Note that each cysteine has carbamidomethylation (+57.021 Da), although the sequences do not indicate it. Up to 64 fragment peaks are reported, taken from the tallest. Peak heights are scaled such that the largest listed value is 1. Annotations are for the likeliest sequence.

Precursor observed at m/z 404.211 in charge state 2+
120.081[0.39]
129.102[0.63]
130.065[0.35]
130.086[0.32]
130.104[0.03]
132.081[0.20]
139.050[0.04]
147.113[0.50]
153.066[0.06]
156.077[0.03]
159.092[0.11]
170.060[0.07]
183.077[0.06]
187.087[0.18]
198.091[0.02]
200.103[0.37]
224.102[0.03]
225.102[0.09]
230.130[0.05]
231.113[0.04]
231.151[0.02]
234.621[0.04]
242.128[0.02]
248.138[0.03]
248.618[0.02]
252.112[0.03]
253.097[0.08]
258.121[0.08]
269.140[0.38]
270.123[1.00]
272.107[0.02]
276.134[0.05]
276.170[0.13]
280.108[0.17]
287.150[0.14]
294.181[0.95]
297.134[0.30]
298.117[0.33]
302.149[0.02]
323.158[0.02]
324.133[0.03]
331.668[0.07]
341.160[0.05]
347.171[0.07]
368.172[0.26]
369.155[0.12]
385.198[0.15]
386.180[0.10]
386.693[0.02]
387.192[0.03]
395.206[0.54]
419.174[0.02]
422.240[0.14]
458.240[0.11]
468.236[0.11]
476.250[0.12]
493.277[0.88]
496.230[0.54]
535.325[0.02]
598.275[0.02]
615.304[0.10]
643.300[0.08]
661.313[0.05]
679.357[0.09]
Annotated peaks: 147.113 [y1 +K]; 294.181 [y2 +F]; 422.240 [y3 +Q]; 493.277 [y4 +A]; 679.357 [y5 +W]; 386.180 [b3 +QWA]; 661.313 [b5 +QF]; 129.102 [y1-H2O]; 130.086 [y1-NH3]; 276.170 [y2-H2O]; 476.250 [y4-NH3]; 331.668 [y5-NH3^2]; 297.134 [b2-H2O]; 298.117 [b2-NH3]; 368.172 [b3-H2O]; 369.155 [b3-NH3]; 496.230 [b4-H2O]; 643.300 [b5-H2O]; 287.150 [a2]; 395.206 [p-H2O^2]; 200.103 [internal AQ]; 230.130 [internal WA-CO]; 248.138 [internal QF-CO]; 258.121 [internal WA]; 276.134 [internal QF]; 347.171 [internal AQF]; 120.081 [imm. F]; 159.092 [imm. W]
Putative peptide: QWAQFK
Reliability: 99%
Not ruled out: none close
Mods: none
Bond coverage: 5 of 5

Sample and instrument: Sample conditions: run type: standard. The data were collected using HCD fragmentation. The peptides are synthetic standards.